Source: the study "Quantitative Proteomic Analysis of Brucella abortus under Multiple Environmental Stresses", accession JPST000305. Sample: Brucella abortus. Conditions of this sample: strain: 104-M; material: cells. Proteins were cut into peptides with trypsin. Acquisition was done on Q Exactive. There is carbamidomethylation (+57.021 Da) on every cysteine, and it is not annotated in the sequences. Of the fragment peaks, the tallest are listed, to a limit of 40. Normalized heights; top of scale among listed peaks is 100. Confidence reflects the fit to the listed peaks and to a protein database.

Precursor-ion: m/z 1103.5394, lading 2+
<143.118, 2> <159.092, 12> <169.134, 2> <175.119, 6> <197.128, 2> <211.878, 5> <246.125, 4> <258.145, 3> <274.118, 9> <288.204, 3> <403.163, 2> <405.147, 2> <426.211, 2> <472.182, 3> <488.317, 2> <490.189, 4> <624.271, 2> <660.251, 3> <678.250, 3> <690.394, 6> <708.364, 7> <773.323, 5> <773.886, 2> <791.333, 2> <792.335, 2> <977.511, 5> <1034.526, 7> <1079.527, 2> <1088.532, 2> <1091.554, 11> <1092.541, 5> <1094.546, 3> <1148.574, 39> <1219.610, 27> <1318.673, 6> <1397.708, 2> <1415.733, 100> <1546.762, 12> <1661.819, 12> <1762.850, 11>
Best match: GISWTDMPVAGGGGTEAMTVLR (0.99)
Calculated monoisotopic mass: 2205.0558 Da
Mass error: +3.8 ppm
Explained intensity: 90%
Cleavages seen: 15 of 21
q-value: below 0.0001
Protein match: Probable sugar-binding periplasmic protein (BruAb2_0537, O06875)
Residues: 59-80
Observed mass: 2205.064 Da
Residues whose order the peaks leave open: G1-S3, G14-E16, A17-M18, T19-V20
Identified fragments:
- 175.119: y1
- 288.204: y2
- 488.317: y4
- 690.394: y6
- 977.511: y9
- 1034.526: y10
- 1091.554: y11
- 1148.574: y12
- 1219.610: y13
- 1318.673: y14
- 1415.733: y15
- 708.364: y15^2+
- 1546.762: y16
- 773.886: y16^2+
- 1661.819: y17
- 1762.850: y18
- 258.145: b3
- 791.333: b7
- 1397.708: y15-18
- 426.211: b4-18
- 773.323: b7-18
- 143.118: a2
- 1094.546: precursor-18^2+
- 169.134: int PV-28
- 197.128: int PV
- 246.125: int SW-28
- 274.118: int SW
- 403.163: int WTD
- 159.092: imm. W